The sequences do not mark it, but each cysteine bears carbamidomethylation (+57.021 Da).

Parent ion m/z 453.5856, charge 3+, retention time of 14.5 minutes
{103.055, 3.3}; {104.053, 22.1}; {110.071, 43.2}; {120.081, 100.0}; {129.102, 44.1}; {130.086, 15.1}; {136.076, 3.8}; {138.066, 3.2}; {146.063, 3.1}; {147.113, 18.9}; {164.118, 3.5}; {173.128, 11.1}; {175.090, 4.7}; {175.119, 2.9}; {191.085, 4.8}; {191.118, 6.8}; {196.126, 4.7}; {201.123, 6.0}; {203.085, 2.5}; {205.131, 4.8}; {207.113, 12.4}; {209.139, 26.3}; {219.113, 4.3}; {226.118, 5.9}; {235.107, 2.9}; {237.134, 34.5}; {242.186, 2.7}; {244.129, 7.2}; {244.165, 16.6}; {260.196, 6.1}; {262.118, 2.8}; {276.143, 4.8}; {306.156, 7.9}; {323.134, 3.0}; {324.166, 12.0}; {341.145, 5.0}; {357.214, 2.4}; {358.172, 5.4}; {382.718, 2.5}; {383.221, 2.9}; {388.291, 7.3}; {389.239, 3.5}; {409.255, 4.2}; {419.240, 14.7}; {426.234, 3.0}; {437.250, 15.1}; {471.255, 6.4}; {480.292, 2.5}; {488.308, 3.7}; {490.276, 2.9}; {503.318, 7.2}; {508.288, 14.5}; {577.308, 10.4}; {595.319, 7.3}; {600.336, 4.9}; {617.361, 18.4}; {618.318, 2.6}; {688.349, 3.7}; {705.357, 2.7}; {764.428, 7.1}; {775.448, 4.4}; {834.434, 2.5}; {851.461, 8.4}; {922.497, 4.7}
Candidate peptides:
1) HVSIASFNDKIK - high, 99%
Chemical formula: C61H99N17O18 | Theoretical neutral mass: 1357.7354 Da | Error: -0.3 ppm | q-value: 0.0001 | Organism: Acetivibrio thermocellus | Observed mass: 1357.735 Da | Stretches of unproven order: H1-V2
Fragment assignments:
{103.055, 3.3} ?; {104.053, 22.1} ?; {110.071, 43.2} immonium H; {120.081, 100.0} immonium F; {129.102, 44.1} y1-H2O; {130.086, 15.1} y1-NH3; {136.076, 3.8} ?; {138.066, 3.2} ?; {146.063, 3.1} ?; {147.113, 18.9} y1; {164.118, 3.5} ?; {173.128, 11.1} internal-SI-CO; {175.090, 4.7} ?; {175.119, 2.9} ?; {191.085, 4.8} ?; {191.118, 6.8} ?; {196.126, 4.7} ?; {201.123, 6.0} internal-SI; {203.085, 2.5} ?; {205.131, 4.8} ?; {207.113, 12.4} internal-SF-CO; {209.139, 26.3} a2; {219.113, 4.3} ?; {226.118, 5.9} ?; {235.107, 2.9} internal-SF; {237.134, 34.5} b2; {242.186, 2.7} y2-H2O; {244.129, 7.2} internal-DK; {244.165, 16.6} ?; {260.196, 6.1} y2; {262.118, 2.8} internal-FN; {276.143, 4.8} ?; {306.156, 7.9} b3-H2O; {323.134, 3.0} ?; {324.166, 12.0} b3; {341.145, 5.0} ?; {357.214, 2.4} internal-DKI; {358.172, 5.4} internal-NDK; {382.718, 2.5} y6²⁺; {383.221, 2.9} ?; {388.291, 7.3} y3; {389.239, 3.5} ?; {409.255, 4.2} a4; {419.240, 14.7} b4-H2O; {426.234, 3.0} y7²⁺; {437.250, 15.1} b4; {471.255, 6.4} internal-NDKI; {480.292, 2.5} a5; {488.308, 3.7} ?; {490.276, 2.9} b5-H2O; {503.318, 7.2} y4; {508.288, 14.5} b5; {577.308, 10.4} b6-H2O; {595.319, 7.3} b6; {600.336, 4.9} y5-NH3; {617.361, 18.4} y5; {618.318, 2.6} ?; {688.349, 3.7} ?; {705.357, 2.7} ?; {764.428, 7.1} y6; {775.448, 4.4} ?; {834.434, 2.5} y7-NH3; {851.461, 8.4} y7; {922.497, 4.7} y8

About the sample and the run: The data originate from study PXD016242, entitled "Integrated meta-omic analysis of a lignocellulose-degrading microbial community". Experimental condition: organism: SEM1b microbial consortium (Ruminiclostridium thermocellum, Coprothermobacter proteolyticus, Methanothermobacter thermautotrophicus and others); material: cells from culture; medium: spruce cellulose medium; time: 13 h. Proteins were proteolysed with trypsin. The instrument was Q Exactive, and the fragmentation method was HCD.